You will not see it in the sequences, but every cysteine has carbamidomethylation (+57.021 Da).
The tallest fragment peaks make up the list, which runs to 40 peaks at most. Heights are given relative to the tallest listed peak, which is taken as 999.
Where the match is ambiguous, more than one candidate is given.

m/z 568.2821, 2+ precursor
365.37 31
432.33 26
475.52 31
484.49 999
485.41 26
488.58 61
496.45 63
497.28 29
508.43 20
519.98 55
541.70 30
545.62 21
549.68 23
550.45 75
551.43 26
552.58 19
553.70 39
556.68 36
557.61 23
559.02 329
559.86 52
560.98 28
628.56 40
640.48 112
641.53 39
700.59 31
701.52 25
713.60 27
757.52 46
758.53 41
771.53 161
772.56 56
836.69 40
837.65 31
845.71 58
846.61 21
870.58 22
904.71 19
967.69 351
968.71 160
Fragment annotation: 365.37 b4; 484.49 y9²⁺; 519.98 y10²⁺; 559.02 precursor-H2O²⁺; 640.48 y6 or b7; 771.53 y7; 772.56 y7 13C; 870.58 y8; 967.69 y9; 968.71 y9 13C
Top candidate: PAPVMGSFSSR (prob. 99%)
PTMs: none
Monoisotopic mass: 1134.5492 Da
Error: +0.4 ppm
Share of listed intensity explained: 68%
Backbone bonds with an ion: 4 of 10
Order taken from the database: M5-R11

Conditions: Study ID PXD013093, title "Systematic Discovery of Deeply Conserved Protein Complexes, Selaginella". Material from Selaginella moellendorffii was analysed. Sample details: run type: fraction series; material: green tissue; extract: native protein extract, size exclusion chromatography; fraction: SEC fraction 30. Digested with trypsin. Instrument = Orbitrap Fusion Lumos. Fragment tolerance: 0.5 m/z.